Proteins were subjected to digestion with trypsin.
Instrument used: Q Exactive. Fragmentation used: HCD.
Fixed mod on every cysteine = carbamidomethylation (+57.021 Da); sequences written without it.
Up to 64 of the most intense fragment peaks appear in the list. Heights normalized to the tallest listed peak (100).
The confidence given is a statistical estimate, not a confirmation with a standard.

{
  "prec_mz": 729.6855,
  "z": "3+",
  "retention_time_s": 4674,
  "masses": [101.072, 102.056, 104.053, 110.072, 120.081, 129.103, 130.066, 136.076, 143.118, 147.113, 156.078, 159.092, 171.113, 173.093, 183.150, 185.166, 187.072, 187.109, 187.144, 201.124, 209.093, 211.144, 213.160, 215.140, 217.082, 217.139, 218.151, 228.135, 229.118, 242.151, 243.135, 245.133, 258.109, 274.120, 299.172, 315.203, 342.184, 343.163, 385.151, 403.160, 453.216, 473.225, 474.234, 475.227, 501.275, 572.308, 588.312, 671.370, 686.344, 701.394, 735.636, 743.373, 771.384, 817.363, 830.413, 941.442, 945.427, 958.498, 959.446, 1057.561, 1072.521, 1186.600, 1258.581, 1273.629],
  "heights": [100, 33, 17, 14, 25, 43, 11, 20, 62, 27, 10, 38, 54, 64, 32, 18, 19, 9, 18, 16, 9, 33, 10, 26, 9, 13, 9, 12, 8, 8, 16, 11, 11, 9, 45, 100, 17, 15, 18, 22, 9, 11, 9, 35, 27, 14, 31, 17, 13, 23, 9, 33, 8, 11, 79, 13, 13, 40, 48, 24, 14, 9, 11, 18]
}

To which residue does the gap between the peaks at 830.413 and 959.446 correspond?
Between the peaks lies a gap of 129.033, matching glutamate (E), for which the residue mass is 129.043.

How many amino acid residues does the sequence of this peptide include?
Its length is 22 residues.

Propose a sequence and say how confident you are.
GIQPIMMSAGELESGNAGEPAK
Certainty: firm, 99%
Also possible: n/a

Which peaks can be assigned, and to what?
101.072: immonium Q; 102.056: immonium E; 104.053: immonium M; 129.103: y1-H2O+; 143.118: a2+; 147.113: y1+; 171.113: b2+; 201.124: y2-NH3+; 218.151: y2+; 258.109: internal AGE; 299.172: b3+; 315.203: y3+; 342.184: internal PIM; 473.225: internal PIMM; 501.275: y5+; 572.308: y6+; 686.344: y7+; 743.373: y8+; 771.384: b7+; 830.413: y9+; 941.442: y10-H2O+; 959.446: y10+; 1072.521: y11+; 1258.581: y13+

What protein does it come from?
Ribulose bisphosphate carboxylase/oxygenase activase, chloroplastic (AXG93_3242s1460, A0A176WIP6), residues 183 to 204 (other genes whose proteins hold it: 1).